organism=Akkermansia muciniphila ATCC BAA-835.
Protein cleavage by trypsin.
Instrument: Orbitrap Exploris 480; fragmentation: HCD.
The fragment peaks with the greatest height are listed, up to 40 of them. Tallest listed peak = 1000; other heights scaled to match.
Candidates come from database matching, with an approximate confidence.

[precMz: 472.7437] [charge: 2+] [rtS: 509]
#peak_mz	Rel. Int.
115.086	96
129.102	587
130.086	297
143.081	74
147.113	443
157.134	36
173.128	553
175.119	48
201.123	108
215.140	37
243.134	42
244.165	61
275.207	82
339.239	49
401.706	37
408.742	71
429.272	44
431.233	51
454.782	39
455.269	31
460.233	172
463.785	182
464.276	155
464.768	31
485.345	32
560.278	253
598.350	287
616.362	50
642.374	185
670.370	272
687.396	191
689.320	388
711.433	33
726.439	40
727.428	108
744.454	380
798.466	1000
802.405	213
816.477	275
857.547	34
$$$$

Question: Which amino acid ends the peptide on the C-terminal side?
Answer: Arginine (R)

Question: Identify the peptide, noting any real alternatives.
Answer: AALEEQQR (confidence 99%)

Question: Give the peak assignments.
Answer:
  175.12 y1
  431.23 y3
  560.28 y4
  689.32 y5
  802.41 y6
  401.71 y6++
  143.08 b2
  115.09 a2

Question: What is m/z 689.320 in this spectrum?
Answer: Ion y5 is the peak at m/z 689.320: the last 5 residues (EEQQR), charge 1+.

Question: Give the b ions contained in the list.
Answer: b2.